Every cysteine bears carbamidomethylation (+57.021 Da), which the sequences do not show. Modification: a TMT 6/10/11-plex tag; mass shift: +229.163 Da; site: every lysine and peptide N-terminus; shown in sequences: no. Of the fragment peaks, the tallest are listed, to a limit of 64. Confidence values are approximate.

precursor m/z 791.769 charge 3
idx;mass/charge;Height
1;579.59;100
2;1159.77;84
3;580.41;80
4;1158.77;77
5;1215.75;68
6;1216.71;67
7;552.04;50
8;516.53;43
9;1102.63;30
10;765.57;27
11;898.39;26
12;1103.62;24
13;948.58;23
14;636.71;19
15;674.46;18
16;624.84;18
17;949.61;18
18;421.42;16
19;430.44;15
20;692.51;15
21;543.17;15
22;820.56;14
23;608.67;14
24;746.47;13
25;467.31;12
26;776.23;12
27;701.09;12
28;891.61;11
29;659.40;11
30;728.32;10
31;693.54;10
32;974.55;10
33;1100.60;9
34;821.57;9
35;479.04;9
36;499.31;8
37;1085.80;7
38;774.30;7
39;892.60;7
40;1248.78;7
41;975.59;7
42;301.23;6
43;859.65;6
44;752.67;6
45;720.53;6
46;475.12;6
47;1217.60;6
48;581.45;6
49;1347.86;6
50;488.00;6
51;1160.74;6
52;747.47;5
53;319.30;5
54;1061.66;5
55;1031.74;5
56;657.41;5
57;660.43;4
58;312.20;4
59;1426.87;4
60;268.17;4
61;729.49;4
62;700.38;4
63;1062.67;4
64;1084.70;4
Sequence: APTCSLDGALPLGAQIPAVHR (99%)
Calculated monoisotopic mass: 2372.2837 Da
Explained intensity: 60%
Protein's organism: Homo sapiens
Measured neutral mass: 2372.285 Da
Order not shown by the fragments: P2-T3, P17-V19, H20-R21
Assigned peaks: 301.23: b1, 312.20: y2, 430.44: b6^2, 467.31: y14^3, 499.31: b3, 516.53: b8^2, 552.04: b9^2, 579.59: y5 or y11^2, 608.67: b10^2, 636.71: y12^2, 659.40: b4, 660.43: b4 M+1, 674.46: y6-18, 692.51: y6, 700.38: y14^2, 746.47: b5, 747.47: b5 M+1, 820.56: y7, 821.57: y7 M+1, 859.65: b6, 891.61: y8, 892.60: y8 M+1, 898.39: b16^2, 948.58: y9, 949.61: y9 M+1, 974.55: b7, 975.59: b7 M+1, 1061.66: y10, 1062.67: y10 M+1, 1084.70: b9-18, 1102.63: b9, 1103.62: b9 M+1, 1158.77: y11, 1215.75: b10

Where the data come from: The sample material stems from Homo sapiens. The sample: run type: fraction series; strain: Jurkat; material: cells; health: T-cell acute lymphoblastic leukemia cell line; time: 4 hours; tmt channels: vehicle (DMSO) x3, ALV1 1 µM, ALV2 1 µM; fraction: 14. The digesting enzyme was trypsin. Spectra were recorded on Orbitrap Fusion Lumos using CID fragmentation. Low-resolution MS/MS; allow 0.5 m/z on fragment masses.